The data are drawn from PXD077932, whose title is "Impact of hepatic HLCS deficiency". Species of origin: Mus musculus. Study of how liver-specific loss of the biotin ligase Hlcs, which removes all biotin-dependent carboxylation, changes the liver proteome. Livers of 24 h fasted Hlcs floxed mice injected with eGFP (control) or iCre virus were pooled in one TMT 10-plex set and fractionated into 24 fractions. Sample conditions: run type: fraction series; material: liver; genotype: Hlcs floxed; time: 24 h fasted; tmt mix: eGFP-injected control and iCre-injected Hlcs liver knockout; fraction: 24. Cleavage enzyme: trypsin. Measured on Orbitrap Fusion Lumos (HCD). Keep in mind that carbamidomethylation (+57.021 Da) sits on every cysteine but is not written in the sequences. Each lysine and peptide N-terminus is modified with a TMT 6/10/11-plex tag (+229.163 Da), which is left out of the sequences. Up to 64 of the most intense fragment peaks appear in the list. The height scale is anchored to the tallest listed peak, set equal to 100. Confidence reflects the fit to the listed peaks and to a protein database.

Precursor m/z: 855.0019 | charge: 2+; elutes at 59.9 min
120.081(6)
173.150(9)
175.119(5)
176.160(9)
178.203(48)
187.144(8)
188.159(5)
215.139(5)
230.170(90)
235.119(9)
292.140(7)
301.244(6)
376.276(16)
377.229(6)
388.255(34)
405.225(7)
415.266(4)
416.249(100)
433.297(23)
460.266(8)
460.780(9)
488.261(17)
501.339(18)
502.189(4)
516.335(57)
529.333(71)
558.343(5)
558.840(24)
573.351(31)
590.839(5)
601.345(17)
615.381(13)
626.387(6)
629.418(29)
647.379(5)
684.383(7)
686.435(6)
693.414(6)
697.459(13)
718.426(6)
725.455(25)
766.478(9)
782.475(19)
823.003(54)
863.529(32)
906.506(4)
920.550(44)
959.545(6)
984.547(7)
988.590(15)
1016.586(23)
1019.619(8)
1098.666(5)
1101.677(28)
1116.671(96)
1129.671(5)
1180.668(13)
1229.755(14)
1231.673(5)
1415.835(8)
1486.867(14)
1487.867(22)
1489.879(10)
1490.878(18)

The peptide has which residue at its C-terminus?
K, that is, lysine.

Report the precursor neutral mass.
M = (m/z − 1.00728) × 2 = 1707.989 Da.

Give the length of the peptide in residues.
11 residues in total.

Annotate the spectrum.
376.28	y1
433.30	y2
693.41	y4
984.55	y7
1180.67	y9
590.84	y9^2+
647.38	y10^2+
416.25	b1
529.33	b2
626.39	b3
725.46	b4
782.48	b5
1016.59	b7
1129.67	b8
516.34	y3-64
629.42	y4-64
766.48	y5-64
863.53	y6-64
920.55	y7-64
1019.62	y8-64
1116.67	y9-64
558.84	y9-64^2+
1229.76	y10-64
615.38	y10-64^2+
388.26	a1
501.34	a2
697.46	a4
988.59	a7
1101.68	a8
823.00	parent-64^2+
292.14	internal GPH
405.23	internal GPHI
488.26	internal PVGPH
601.35	internal PVGPHI
230.17	intact tag

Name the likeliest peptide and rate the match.
WLPVGPHIM(ox)GK - 99%

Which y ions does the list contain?
y1, y2, y4, y7, y9 and y10.

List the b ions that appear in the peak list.
b1, b2, b3, b4, b5, b7 and b8.